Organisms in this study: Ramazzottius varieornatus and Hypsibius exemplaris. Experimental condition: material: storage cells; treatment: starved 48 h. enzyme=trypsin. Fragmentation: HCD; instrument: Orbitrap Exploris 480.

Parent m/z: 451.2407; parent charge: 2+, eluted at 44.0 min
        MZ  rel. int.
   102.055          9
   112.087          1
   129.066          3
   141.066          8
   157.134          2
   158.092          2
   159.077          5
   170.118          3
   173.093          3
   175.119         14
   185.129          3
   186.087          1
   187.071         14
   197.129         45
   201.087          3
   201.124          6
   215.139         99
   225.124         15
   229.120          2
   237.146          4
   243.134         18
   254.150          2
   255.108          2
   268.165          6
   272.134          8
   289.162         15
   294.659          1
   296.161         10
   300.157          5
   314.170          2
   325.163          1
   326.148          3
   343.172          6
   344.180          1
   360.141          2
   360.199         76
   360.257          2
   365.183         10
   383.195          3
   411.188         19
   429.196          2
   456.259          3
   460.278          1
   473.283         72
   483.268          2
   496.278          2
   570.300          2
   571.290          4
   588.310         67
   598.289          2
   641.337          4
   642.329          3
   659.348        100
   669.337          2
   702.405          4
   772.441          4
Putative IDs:
  ELADIANR [99%]
Elemental formula: C37H64N12O14
Theoretical neutral mass: 900.4665 Da
Precursor mass error: +0.4 ppm
Matched intensity: 83%
Bond coverage: 6 of 7
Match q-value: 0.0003
Observed mass: 900.467 Da
Residues the ladder does not order: E1-L2
Peaks accounted for:
102.06 a1
112.09 R-NH3 immonium
157.13 internal LA-CO
158.09 y1-NH3
159.08 internal AD-CO
175.12 y1
185.13 internal LA
186.09 internal AN
187.07 internal AD
201.12 internal DI-CO
215.14 a2
225.12 b2-H2O
229.12 internal DI
237.15 y4++
243.13 b2
272.13 y2-NH3
289.16 y2
294.66 y5++
296.16 b3-H2O
300.16 internal LAD
314.17 b3
343.17 y3-NH3
360.20 y3
411.19 b4-H2O
429.20 b4
456.26 y4-NH3
473.28 y4
570.30 y5-H2O
571.29 y5-NH3
588.31 y5
641.34 y6-H2O
659.35 y6